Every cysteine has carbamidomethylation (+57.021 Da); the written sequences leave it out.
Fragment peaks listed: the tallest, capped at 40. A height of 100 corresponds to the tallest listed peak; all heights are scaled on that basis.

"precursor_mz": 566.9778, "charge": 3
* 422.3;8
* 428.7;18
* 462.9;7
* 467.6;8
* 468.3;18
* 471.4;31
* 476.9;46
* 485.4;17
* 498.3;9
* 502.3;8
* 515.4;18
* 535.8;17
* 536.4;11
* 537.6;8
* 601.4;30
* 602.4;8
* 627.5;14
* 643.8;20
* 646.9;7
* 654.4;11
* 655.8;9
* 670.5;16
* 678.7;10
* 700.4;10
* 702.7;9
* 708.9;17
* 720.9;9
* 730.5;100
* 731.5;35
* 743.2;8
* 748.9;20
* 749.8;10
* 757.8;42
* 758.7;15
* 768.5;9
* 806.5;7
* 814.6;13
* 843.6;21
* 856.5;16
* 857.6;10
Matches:
* ANNNKQWLEIDLLK - secure
Modified residues: none; Elemental formula: C76H123N21O23; Theoretical neutral mass: 1697.9101 Da; Precursor mass error: +0.9 ppm; Explained intensity: 53%; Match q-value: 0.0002; Source protein: Coagulation factor V (F5, P12259); Position in protein: 2116-2129; Species: Homo sapiens; Measured neutral mass: 1697.912 Da
Interpreted peaks:
422.3	y7++
428.7	b7++
467.6	y11+++
485.4	b8++
515.4	y8++
601.4	y5+
602.4	y5+ M+1
670.5	b6+
700.4	y11++
730.5	y6+
731.5	y6+ M+1
757.8	y12++
814.6	y13++
843.6	y7+
856.5	b7+
857.6	b7+ M+1

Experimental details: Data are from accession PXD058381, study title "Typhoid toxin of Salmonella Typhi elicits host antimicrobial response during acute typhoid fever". Source species: Homo sapiens. Sample conditions: material: blood plasma, immunodepleted of 14 abundant proteins. Digested with trypsin. The instrument was LTQ Orbitrap Elite, and the fragmentation method was CID. Expect fragment mass errors of up to 0.5 m/z.